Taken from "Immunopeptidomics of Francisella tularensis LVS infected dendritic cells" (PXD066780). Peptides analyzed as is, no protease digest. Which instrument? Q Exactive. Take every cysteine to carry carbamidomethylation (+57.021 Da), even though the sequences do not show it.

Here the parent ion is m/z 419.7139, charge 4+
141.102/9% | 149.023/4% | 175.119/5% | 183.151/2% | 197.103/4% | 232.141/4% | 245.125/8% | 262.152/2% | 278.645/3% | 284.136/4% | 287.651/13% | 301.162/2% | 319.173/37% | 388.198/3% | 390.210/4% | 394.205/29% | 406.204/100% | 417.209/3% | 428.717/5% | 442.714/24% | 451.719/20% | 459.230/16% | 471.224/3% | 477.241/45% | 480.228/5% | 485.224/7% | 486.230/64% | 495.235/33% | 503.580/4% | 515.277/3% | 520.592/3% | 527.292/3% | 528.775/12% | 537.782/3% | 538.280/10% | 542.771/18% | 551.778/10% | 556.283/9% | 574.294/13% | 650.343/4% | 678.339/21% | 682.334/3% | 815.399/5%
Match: VCRVYHSSLPASGRS
Match confidence: 0.99
Chemical formula: C70H114N24O22S
Calculated mass: 1674.8260 Da
Error: +0.3 ppm
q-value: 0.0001
Organism: Mus musculus
Residues the ladder does not order: V1-V4, R14-S15
Assigned peaks: y2-NH3+ 245.125; y2+ 262.152; y6-H2O++ 278.645; y6++ 287.651; y3-H2O+ 301.162; y3+ 319.173; y4-H2O+ 388.198; y4+ 406.204; b7-H2O++ 442.714; b7++ 451.719; y5-H2O+ 459.230; y5+ 477.241; b8-H2O++ 486.230; b8++ 495.235; b4+ 515.277; b9-H2O++ 542.771; b9++ 551.778; y6-H2O+ 556.283; y6+ 574.294; a5+ 650.343; b5+ 678.339; b6+ 815.399